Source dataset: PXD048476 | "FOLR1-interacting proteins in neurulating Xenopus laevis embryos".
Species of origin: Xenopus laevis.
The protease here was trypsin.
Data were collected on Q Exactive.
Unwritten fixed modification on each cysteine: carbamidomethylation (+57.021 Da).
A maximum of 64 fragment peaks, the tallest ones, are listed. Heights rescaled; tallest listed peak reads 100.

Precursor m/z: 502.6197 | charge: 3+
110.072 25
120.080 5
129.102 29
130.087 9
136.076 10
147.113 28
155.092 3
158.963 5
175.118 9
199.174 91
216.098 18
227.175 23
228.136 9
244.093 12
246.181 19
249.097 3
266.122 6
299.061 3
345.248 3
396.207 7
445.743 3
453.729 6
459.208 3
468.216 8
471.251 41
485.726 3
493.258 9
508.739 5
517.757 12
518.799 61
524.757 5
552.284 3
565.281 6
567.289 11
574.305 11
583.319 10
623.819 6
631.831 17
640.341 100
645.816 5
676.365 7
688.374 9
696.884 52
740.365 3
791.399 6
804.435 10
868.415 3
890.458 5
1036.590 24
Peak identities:
* 110.072 = H immonium
* 129.102 = y1-H2O
* 130.087 = y1-NH3
* 147.113 = y1
* 216.098 = int NE-CO
* 227.175 = b2
* 228.136 = int LN
* 244.093 = int NE
* 246.181 = y2
* 345.248 = y3
* 518.799 = y9^2+
* 583.319 = y10^2+
* 631.831 = y11-NH3^2+
* 640.341 = y11^2+
* 688.374 = y12-NH3^2+
* 696.884 = y12^2+
* 1036.590 = y9
First choice: LLNEPAERHTVVK
Conf.: 0.99
PTMs: none
Formula: C66H112N20O20
Theoretical neutral mass: 1504.8362 Da
Precursor error: +0.7 ppm
Precursor neutral mass: 1504.837 Da
Order taken from the database: P5-T10